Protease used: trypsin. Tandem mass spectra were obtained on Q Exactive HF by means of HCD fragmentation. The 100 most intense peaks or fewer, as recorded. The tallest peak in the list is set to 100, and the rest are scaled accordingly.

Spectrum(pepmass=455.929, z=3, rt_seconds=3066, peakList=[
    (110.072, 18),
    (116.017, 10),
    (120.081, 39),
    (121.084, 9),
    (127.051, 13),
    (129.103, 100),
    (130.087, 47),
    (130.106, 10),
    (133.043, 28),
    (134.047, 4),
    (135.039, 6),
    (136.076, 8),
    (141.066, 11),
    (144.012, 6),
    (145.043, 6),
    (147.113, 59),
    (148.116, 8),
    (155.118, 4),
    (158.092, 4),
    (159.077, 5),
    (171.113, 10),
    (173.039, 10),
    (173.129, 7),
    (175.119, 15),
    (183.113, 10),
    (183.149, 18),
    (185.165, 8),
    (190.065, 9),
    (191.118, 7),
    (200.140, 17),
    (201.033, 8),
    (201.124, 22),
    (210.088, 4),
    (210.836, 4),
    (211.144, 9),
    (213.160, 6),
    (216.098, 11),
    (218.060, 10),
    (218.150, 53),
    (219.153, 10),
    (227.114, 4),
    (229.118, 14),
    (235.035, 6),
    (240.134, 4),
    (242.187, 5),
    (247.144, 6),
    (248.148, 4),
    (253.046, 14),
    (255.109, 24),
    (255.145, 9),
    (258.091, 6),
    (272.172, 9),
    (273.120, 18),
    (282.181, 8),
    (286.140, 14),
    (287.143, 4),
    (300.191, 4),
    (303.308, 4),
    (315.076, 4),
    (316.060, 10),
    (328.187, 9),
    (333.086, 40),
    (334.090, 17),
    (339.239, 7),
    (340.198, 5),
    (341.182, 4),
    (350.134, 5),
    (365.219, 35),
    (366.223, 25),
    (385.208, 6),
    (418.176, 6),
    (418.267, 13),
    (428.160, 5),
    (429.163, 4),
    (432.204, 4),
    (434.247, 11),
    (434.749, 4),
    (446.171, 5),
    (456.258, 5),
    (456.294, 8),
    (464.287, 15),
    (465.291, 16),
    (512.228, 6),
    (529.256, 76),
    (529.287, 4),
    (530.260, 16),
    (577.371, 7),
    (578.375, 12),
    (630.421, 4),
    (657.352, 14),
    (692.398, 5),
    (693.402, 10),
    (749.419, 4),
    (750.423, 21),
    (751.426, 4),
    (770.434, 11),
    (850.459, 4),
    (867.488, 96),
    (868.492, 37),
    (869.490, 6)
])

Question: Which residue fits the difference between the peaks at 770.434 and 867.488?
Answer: The spacing of 97.054 matches proline (P), whose residue mass is 97.053.

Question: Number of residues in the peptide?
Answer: Residue count: 12.

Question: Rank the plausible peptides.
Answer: IGTNLPLKPC[Carbamidomethyl]PR
Confidence in the match: confident

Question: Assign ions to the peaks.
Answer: 133.04 (Imm-C(cam)) | 134.05 (Imm-C(cam) iso1) | 158.09 (y1-NH3) | 171.11 (b2) | 175.12 (y1) | 255.11 (int(GTN-H2O)) | 255.15 (y2-NH3) | 272.17 (y2) | 273.12 (int(GTN)) | 339.24 (int(PLK)) | 432.20 (y3) | 434.25 (y7 2+) | 434.75 (y7 2+ iso1) | 512.23 (y4-NH3) | 529.26 (y4) | 530.26 (y4 iso1) | 657.35 (y5) | 692.40 (b7-NH3) | 770.43 (y6) | 850.46 (y7-NH3) | 867.49 (y7) | 868.49 (y7 iso1) | 869.49 (y7 iso2)
Apparently also in the isolation window: C[Carbamidomethyl]GDLVFAK/2 at m/z 455.23, with 147.11 (y1) | 218.06 (b2) | 218.15 (y2) | 333.09 (b3) | 365.22 (y3) | 446.17 (b4) | 464.29 (y4) | 577.37 (y5) | 749.42 (y7)